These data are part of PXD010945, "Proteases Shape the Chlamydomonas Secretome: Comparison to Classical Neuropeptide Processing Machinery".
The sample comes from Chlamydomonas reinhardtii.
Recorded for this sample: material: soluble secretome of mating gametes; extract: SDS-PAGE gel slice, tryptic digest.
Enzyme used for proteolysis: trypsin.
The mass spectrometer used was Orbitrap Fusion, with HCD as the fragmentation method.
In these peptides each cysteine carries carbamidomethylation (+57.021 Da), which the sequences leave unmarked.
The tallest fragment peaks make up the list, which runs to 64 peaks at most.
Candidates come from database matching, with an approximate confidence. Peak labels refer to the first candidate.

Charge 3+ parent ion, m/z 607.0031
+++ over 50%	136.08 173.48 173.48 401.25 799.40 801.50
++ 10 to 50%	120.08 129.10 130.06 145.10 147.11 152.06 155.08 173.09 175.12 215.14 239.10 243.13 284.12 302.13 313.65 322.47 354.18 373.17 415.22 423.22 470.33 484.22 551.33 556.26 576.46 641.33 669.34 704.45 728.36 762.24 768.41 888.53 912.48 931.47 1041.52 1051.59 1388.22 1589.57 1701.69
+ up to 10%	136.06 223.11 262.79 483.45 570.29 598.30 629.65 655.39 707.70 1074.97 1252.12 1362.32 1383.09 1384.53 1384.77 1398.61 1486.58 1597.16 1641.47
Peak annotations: 147.11 -> y1 +K; 470.33 -> y4 +PLI; 704.45 -> y6 +PH; 801.50 -> y7 +P; 401.25 -> y7++; 888.53 -> y8 +S; 1051.59 -> y9 +Y; 556.26 -> b5; 669.34 -> b6 +L; 768.41 -> b7 +V; 931.47 -> b8 +Y; 129.10 -> y1-H2O; 354.18 -> int PQQ; 598.30 -> int PQQML; 655.39 -> int PPHPLI; 136.08 -> immonium Y
Sequence: APQQMLVYSPPHPLIK (confidence 99%)
Mods: none
Monoisotopic mass: 1817.9862 Da
Backbone bonds with an ion: 8 of 15
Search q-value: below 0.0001
Neutral mass: 1817.987 Da
Stretches of unproven order: A1-M5, P11-H12, P13-I15